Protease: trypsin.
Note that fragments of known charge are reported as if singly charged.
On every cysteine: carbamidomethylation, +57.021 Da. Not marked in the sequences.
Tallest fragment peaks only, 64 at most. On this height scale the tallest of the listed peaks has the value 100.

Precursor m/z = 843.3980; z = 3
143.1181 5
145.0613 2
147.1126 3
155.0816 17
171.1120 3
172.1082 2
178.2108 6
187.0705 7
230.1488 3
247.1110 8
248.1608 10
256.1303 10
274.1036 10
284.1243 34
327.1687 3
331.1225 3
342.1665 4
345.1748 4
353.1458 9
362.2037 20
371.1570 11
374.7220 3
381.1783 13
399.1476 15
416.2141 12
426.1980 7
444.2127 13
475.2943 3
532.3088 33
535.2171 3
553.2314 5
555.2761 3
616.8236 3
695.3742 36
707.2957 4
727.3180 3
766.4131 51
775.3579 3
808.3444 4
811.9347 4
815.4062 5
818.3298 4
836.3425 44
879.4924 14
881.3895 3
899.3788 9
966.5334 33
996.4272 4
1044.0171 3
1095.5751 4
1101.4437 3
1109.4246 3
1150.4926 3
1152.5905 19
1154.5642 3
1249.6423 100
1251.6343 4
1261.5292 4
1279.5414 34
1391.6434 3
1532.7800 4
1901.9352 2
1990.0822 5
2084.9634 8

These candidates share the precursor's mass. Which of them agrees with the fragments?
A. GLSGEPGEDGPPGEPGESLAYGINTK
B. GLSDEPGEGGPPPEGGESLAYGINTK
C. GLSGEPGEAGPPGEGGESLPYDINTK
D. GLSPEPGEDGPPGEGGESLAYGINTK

The answer is A, GLSGEPGEDGPPGEPGESLAYGINTK. Counting the matched b and y ions gives 22 for A, 16 for B, 8 for C and 12 for D.

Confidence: almost certain, 99%
Explained peaks:
143.1181	a2
145.0613	SG internal
147.1126	y1
155.0816	PG internal
171.1120	b2
187.0705	GE internal
230.1488	a3
248.1608	y2
274.1036	SGE internal
284.1243	GEP internal
345.1748	y3-NH3
362.2037	y3
371.1570	SGEP internal
381.1783	PPGE internal
416.2141	a5
426.1980	b5-H2O
444.2127	b5
475.2943	y4
532.3088	y5
555.2761	PGESLA internal
616.8236	y12-NH3++
695.3742	y6
727.3180	b8
766.4131	y7
815.4062	y16++
879.4924	y8
899.3788	b10
966.5334	y9
996.4272	b11
1095.5751	y10
1150.4926	b13
1152.5905	y11
1249.6423	y12
1261.5292	b14-H2O
1279.5414	b14
1532.7800	y15
2084.9634	y21